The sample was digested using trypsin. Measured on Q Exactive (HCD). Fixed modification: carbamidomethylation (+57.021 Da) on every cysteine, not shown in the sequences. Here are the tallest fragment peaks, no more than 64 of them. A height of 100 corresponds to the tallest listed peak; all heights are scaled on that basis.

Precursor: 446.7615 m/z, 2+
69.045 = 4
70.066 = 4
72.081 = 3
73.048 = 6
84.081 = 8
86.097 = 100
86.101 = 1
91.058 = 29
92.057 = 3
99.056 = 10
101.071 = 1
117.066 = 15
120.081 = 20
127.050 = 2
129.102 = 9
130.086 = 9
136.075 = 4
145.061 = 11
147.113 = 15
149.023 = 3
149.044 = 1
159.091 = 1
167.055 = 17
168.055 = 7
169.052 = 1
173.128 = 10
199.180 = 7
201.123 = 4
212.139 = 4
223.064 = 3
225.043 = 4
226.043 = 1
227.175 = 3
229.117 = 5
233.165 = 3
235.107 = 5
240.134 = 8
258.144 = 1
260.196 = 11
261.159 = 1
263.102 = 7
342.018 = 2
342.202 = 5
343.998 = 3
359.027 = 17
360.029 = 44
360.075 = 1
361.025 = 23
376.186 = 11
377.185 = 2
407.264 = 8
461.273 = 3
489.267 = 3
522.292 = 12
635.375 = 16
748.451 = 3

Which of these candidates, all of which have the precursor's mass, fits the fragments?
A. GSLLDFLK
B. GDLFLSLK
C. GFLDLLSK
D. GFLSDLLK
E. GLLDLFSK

A, i.e. GSLLDFLK.

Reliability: confident, 99%
Labelled peaks:
84.081 → imm K-NH3
86.097 → imm L/I
117.066 → a2
120.081 → imm F
127.050 → b2-H2O
129.102 → y1-H2O
130.086 → y1-NH3
145.061 → b2
147.113 → y1
173.128 → internal-SL-CO
199.180 → internal-LL-CO
201.123 → internal-SL
227.175 → internal-LL
229.117 → internal-LD
233.165 → internal-FL-CO
235.107 → internal-DF-CO
240.134 → b3-H2O
258.144 → b3
260.196 → y2
261.159 → internal-FL
263.102 → internal-DF
342.202 → internal-LLD
376.186 → internal-LDF
407.264 → y3
489.267 → internal-LLDF
522.292 → y4
635.375 → y5